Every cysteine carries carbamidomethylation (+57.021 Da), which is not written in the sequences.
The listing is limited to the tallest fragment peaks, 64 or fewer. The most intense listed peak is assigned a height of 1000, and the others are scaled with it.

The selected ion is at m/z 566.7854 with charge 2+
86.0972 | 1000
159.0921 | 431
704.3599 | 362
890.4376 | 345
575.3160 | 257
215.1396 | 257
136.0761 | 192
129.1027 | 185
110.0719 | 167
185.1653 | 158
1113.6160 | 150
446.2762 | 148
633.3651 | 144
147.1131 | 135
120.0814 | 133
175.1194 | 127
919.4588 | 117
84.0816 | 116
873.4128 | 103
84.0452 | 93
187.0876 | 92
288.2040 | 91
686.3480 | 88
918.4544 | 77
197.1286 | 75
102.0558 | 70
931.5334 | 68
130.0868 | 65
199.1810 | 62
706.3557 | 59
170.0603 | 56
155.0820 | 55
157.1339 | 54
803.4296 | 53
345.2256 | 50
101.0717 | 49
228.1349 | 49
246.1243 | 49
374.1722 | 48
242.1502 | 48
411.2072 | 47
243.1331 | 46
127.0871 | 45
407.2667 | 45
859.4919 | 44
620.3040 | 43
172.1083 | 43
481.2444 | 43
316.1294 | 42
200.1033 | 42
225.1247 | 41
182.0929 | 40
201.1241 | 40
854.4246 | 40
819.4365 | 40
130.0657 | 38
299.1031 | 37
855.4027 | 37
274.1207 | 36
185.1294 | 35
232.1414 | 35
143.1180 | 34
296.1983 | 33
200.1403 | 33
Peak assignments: 86.0972 -> immonium L/I, 159.0921 -> immonium W, 704.3599 -> y6, 890.4376 -> y7, 575.3160 -> y5, 215.1396 -> a2, 446.2762 -> y4, 175.1194 -> y1, 873.4128 -> y7-NH3, 84.0452 -> immonium E-H2O, 288.2040 -> y2, 686.3480 -> y6-H2O, 102.0558 -> a1, 345.2256 -> y3, 411.2072 -> b3-H2O, 243.1331 -> b2, 316.1294 -> internal-WE, 225.1247 -> b2-H2O
Putative IDs:
1. ELWEETGIR	almost certain
Chemical formula: C50H77N13O17
Calculated mass: 1131.5560 Da
Mass error: +0.2 ppm
Backbone bonds with an ion: 7 of 8
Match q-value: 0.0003
Protein: Phosphatase NudJ (nudJ, A0A3R9AS34)
Location: 51-59
Taxon: Enterobacter cloacae
Measured neutral mass: 1131.556 Da
Order not fixed by the main ion series: E1-L2

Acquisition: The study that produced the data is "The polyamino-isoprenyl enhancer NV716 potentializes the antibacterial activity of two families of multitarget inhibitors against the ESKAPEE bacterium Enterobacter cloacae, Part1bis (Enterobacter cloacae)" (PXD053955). The sample comes from Enterobacter cloacae. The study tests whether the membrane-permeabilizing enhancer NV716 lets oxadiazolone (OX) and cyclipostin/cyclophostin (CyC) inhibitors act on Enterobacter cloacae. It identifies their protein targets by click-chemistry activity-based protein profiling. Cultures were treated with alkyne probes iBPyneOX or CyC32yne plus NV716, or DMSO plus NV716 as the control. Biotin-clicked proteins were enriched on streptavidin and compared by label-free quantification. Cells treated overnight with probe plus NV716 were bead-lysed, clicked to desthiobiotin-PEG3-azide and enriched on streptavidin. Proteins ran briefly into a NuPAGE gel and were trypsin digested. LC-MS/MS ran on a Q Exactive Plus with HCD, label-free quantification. Conditions of this sample: strain: ATCC 23355; material: cell lysate; extract: streptavidin enrichment of click-labelled proteins. Proteolytic enzyme: trypsin. The measurements were made on Q Exactive Plus. The peak lists were processed by MaxQuant, which moves fragments of known charge to their 1+ m/z.